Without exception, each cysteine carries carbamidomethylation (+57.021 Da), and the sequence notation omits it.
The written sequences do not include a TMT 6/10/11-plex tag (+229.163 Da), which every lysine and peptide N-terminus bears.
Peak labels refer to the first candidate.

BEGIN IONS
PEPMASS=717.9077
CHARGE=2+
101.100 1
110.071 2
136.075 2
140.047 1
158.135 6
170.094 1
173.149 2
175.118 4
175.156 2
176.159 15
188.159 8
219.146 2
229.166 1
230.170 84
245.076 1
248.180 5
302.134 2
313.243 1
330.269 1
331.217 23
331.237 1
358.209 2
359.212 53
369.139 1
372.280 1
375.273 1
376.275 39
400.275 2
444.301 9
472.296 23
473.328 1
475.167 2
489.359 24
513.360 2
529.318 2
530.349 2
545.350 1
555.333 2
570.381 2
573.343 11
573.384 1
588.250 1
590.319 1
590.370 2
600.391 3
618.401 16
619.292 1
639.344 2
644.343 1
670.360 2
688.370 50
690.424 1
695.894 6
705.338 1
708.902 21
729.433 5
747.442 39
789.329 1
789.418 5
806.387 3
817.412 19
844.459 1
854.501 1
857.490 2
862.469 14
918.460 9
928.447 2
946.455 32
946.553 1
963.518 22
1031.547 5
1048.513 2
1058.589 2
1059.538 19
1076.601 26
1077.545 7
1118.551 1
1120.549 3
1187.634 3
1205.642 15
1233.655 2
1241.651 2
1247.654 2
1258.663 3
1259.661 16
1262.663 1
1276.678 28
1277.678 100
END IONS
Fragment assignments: 230.170 = whole tag, 245.076 = int DE, 331.217 = a1, 359.212 = b1, 376.275 = y1, 444.301 = a2, 472.296 = b2, 475.167 = int TDEE, 489.359 = y2, 545.350 = a3, 555.333 = b3-18, 573.343 = b3, 600.391 = y3-18, 618.401 = y3, 670.360 = b4-18, 688.370 = b4, 708.902 = parent-18^2+, 729.433 = y4-18, 747.442 = y4, 789.418 = a5, 817.412 = b5, 844.459 = y5-18, 862.469 = y5, 918.460 = a6, 928.447 = b6-18, 946.455 = b6, 963.518 = y6, 1031.547 = a7, 1058.589 = y7-18, 1059.538 = b7, 1076.601 = y7
Candidates:
- ELTDEELK 0.99
Modifications: only the fixed ones
Formula: C57[13C]8H109N11[15N]2O22
Theoretical neutral mass: 1433.8019 Da
Error: -0.7 ppm
Intensity explained: 66%
Backbone bonds with an ion: 7 of 7
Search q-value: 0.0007
Species: Nematostella vectensis
Order not shown by the fragments: none

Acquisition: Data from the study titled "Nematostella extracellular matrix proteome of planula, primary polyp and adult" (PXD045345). The sample was prepared from Nematostella vectensis. Recorded for this sample: material: decellularized mesoglea (extracellular matrix). Digestion: trypsin. The instrument in this experiment was Q Exactive.